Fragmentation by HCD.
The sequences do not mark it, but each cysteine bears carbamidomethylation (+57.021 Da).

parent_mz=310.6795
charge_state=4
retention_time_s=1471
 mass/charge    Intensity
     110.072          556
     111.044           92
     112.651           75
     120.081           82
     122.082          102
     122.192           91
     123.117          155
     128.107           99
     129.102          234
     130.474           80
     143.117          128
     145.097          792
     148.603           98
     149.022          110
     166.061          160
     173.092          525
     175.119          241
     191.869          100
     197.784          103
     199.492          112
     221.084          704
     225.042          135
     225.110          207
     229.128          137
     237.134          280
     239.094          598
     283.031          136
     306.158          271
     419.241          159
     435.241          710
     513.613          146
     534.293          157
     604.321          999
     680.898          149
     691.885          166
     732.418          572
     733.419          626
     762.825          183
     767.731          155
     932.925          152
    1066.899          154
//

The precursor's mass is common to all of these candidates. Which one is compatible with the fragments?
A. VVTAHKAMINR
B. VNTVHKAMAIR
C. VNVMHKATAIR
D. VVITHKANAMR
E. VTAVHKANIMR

E (VTAVHKANIMR).

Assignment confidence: near certain
Explained peaks: 110.072 = imm. H; 175.119 = y1; 306.158 = y2; 419.241 = y3; 435.241 = y7^2; 604.321 = y5; 732.418 = y6